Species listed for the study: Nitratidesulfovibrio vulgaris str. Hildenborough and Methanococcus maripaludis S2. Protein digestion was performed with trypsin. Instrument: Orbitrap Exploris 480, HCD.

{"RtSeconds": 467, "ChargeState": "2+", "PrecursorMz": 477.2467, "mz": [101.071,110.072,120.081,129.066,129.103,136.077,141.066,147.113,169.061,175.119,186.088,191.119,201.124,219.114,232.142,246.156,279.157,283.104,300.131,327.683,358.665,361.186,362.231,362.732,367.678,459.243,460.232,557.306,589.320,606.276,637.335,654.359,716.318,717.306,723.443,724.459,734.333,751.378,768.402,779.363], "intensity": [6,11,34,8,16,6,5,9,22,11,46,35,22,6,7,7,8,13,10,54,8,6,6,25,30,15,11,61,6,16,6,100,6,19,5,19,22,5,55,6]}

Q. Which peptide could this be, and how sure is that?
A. GQNPPVEGR [0.99]

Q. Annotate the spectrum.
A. Imm-Q = 101.071 | b2-NH3 = 169.061 | y1 = 175.119 | b2 = 186.088 | y2 = 232.142 | y5(2+) = 279.157 | b3-NH3 = 283.104 | b3 = 300.131 | y6(2+) = 327.683 | y3 = 361.186 | y5 = 557.306 | y6-NH3 = 637.335 | y6 = 654.359 | y7-NH3 = 751.378 | y7 = 768.402

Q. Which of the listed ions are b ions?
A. b2 and b3.

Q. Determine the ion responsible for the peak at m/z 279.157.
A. m/z 279.157, ion y5(2+), the last 5 residues (PVEGR), charge 2+.

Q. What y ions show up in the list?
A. y1, y2, y3, y5, y6 and y7.